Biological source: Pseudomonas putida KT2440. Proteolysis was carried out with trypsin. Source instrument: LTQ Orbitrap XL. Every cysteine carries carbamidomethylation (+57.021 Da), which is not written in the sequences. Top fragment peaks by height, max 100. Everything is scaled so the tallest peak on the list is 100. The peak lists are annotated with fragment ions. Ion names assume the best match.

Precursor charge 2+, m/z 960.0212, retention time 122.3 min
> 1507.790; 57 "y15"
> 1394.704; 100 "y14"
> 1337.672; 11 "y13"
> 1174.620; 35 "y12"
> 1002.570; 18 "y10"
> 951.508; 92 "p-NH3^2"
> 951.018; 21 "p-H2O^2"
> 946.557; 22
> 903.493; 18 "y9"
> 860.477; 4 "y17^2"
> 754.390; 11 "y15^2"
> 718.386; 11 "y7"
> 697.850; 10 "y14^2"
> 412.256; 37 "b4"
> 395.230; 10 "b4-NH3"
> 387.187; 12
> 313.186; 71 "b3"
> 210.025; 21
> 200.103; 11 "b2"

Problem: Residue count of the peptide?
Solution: 19 residues long.

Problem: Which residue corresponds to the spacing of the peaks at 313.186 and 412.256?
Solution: The difference is 99.070, which corresponds to valine (V), residue mass 99.068.

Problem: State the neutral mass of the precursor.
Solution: Subtract 1.00728 from the m/z and multiply the result by 2: 1918.028 Da.

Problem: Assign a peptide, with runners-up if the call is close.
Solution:
#1 QALVIGYGDVGKGSAQSLR [0.99]

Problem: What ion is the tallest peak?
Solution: The signal at m/z 1394.704 is annotated y14: the last 14 residues (GYGDVGKGSAQSLR), charge 1+.

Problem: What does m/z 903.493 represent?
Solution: The ion y9 gives the peak at m/z 903.493; it corresponds to the last 9 residues (GKGSAQSLR), charge 1+.

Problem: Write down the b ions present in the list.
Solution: b2, b3 and b4.

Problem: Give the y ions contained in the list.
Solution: y7, y9, y10, y12, y13, y14, y15 and y17.